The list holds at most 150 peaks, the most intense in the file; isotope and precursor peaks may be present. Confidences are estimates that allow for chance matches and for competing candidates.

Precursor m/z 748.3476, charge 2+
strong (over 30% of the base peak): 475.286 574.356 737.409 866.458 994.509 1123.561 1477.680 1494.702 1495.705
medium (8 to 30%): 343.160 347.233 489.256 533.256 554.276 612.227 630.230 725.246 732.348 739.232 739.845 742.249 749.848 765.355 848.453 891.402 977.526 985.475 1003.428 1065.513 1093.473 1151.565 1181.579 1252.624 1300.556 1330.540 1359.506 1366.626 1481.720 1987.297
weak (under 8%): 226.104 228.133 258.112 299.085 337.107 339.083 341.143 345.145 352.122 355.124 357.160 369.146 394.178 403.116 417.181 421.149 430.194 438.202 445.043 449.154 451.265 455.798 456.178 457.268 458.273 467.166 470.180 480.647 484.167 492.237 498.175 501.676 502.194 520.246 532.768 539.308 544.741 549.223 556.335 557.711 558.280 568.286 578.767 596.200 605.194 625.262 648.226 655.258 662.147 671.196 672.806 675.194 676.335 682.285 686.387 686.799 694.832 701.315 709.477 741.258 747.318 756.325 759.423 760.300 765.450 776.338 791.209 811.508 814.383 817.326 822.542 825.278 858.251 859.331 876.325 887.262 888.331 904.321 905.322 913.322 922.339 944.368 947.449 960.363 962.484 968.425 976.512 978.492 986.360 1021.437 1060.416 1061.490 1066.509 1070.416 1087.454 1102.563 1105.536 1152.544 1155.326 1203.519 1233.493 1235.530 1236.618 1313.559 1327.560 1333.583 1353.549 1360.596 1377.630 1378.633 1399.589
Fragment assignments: 347.23 = y3 +TVK, 475.29 = y4 +Q, 574.36 = y5 +V, 737.41 = y6 +Y, 866.46 = y7 +E, 994.51 = y8 +Q, 1123.56 = y9 +E, 1252.62 = y10 +E, 1366.63 = y11 +N, 630.23 = b5, 922.34 = b7 +EY, 457.27 = y4-H2O, 556.34 = y5-H2O, 848.45 = y7-H2O, 976.51 = y8-H2O, 489.26 = y8-NH3(2+), 1105.54 = y9-H2O, 355.12 = b3-H2O, 484.17 = b4-H2O, 612.23 = b5-H2O, 741.26 = b6-H2O, 742.25 = b6-NH3, 904.32 = b7-H2O, 905.32 = b7-NH3, 1233.49 = b10-NH3, 345.15 = a3, 739.85 = p-NH3(2+), 228.13 = internal VQ, 458.27 = y4-H2O iso1
Likeliest peptide: ENEEQEYVQTVK (firm, 99%)
Chemical formula: C63H98N16O26
Monoisotopic mass: 1494.6838 Da
Precursor mass error: -2.1 ppm
Bond coverage: 9 of 11
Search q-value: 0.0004
Organism: Homo sapiens
Observed mass: 1494.681 Da
Cleavage: one end was not made by the enzyme
Residues the ladder does not order: T10-K12

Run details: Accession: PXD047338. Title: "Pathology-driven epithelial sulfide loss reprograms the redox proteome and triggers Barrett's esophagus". Organism of origin: Homo sapiens. Sample details: material: esophageal biopsy. The proteins had been digested by trypsin. What were the spectra measured on? timsTOF Pro 2.